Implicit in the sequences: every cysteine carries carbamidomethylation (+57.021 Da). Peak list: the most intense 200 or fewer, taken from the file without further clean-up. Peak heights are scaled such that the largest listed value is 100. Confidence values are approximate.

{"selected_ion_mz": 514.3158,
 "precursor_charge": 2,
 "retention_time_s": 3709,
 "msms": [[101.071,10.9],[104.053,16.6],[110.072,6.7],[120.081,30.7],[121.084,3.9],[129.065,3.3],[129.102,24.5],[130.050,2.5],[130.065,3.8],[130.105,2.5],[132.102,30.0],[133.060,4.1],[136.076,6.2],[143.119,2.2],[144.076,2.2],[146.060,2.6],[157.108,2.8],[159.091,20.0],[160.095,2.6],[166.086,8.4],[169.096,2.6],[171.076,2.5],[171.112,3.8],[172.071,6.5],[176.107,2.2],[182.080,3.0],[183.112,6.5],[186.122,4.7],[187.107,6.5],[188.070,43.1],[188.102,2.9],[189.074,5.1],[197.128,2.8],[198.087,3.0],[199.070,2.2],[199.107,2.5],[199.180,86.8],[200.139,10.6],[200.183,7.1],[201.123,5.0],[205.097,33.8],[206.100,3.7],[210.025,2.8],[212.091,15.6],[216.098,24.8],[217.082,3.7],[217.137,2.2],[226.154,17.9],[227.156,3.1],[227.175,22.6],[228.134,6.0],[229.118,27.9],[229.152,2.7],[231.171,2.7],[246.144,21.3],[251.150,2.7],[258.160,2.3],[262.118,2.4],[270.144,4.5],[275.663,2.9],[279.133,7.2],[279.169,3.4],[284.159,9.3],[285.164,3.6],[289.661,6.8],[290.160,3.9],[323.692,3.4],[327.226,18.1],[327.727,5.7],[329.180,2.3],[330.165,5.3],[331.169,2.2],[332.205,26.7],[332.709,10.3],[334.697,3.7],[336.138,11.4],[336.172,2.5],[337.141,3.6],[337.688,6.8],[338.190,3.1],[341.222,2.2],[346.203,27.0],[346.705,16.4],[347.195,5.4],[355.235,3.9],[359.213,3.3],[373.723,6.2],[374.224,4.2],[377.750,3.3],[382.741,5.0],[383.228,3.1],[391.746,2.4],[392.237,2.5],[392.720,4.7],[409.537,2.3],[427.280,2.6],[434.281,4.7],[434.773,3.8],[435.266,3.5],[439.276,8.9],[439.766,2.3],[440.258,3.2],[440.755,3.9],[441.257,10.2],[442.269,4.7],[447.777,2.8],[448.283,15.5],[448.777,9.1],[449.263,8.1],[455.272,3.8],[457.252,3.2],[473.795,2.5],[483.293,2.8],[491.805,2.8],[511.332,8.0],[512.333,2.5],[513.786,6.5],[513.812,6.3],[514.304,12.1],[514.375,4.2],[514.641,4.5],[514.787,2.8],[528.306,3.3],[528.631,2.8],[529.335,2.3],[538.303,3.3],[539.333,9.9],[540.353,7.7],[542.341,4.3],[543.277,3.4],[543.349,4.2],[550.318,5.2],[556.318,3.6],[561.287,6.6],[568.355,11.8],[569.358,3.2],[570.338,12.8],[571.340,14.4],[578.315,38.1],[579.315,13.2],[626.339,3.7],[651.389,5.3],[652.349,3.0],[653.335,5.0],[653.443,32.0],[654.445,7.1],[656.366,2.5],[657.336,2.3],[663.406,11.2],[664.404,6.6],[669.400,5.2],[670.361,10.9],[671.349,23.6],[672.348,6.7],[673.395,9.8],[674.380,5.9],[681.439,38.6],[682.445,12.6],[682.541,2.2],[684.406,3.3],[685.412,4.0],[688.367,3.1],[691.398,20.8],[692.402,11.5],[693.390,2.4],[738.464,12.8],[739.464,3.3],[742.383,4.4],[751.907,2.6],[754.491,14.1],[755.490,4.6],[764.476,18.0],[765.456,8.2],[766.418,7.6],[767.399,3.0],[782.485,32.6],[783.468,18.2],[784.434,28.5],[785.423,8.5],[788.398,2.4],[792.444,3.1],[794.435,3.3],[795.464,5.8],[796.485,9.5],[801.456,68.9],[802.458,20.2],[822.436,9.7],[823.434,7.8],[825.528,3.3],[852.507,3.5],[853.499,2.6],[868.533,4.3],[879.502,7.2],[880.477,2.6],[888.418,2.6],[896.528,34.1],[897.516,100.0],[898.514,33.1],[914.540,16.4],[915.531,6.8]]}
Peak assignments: 132.102 = y1; 246.144 = y2; 347.195 = y3; 673.395 = y6; 801.456 = y7; 914.540 = y8; 227.175 = b2; 355.235 = b3; 511.332 = b4; 568.355 = b5; 681.439 = b6; 341.222 = b6 2+; 782.485 = b7; 391.746 = b7 2+; 896.528 = b8; 228.134 = y2-H2O; 229.118 = y2-NH3; 329.180 = y3-H2O; 330.165 = y3-NH3; 442.269 = y4-H2O; 656.366 = y6-NH3; 784.434 = y7-NH3; 392.720 = y7-NH3 2+; 897.516 = y8-NH3; 449.263 = y8-NH3 2+; 764.476 = b7-H2O; 765.456 = b7-NH3; 382.741 = b7-H2O 2+; 879.502 = b8-NH3; 439.766 = b8-H2O 2+; 440.258 = b8-NH3 2+; 199.180 = a2; 653.443 = a6; 754.491 = a7; 868.533 = a8; 143.119 = int(GI-CO); 171.112 = int(GI); 188.102 = int(TN-CO); 198.087 = int(TN-H2O); 216.098 = int(TN); 455.272 = int(LQRG); 101.071 = imm. Q; 200.183 = a2 M+1; 331.169 = y3-NH3 M+1; 512.333 = b4 M+1; 569.358 = b5 M+1; 654.445 = a6 M+1; 682.445 = b6 M+1; 755.490 = a7 M+1; 802.458 = y7 M+1; 898.514 = y8-NH3 M+1
Best candidate: LLQRGITNL [0.99]
Mods: none | Elemental formula: C45H82N14O13 | Precursor mass error: -1.5 ppm | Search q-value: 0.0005 | Source protein: ATP-dependent 6-phosphofructokinase, platelet type (PFKP, Q01813) | Residues: 114-122 | Specificity: one end was not made by the enzyme | Order taken from the database: none

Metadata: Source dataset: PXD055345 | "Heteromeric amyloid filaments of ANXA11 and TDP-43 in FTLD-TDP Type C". The biological source of the sample is Homo sapiens. Conditions of this sample: material: prefrontal cortex, sarkosyl-insoluble filament extract; clinical group: FTLD-TDP type C; extract: sarkosyl-insoluble, chymotrypsin digest; fraction: 1. Digestion was done with chymotrypsin. How were the spectra acquired? On Q Exactive Plus, using HCD.